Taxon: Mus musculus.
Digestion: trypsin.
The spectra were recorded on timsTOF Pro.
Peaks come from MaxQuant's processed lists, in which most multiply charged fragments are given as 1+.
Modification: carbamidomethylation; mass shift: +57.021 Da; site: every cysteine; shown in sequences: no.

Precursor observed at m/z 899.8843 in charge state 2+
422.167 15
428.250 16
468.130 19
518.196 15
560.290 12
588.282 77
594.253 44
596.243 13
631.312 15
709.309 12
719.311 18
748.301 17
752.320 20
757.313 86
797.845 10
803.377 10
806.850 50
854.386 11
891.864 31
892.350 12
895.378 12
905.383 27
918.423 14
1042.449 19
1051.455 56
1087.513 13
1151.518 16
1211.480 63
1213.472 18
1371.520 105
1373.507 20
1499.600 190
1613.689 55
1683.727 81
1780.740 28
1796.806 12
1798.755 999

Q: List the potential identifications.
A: DALKCCFFYCQMR (prob. 99%)

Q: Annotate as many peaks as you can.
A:
594.25: y4
757.31: y5
1051.46: y7
1211.48: y8
1371.52: y9
1499.60: y10
806.85: y11^2
1683.73: y12
428.25: b4
588.28: b5
895.38: b7
1042.45: b8
560.29: a5
1798.76: precursor

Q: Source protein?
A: WAP four-disulfide core domain protein 15B (Wfdc15b, Q9JHY4), residues 59 to 71.

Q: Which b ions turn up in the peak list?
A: b4, b5, b7 and b8.

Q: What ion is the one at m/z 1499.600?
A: The annotation at m/z 1499.600 is y10, which stands for the last 10 residues (KCCFFYCQMR), charge 1+.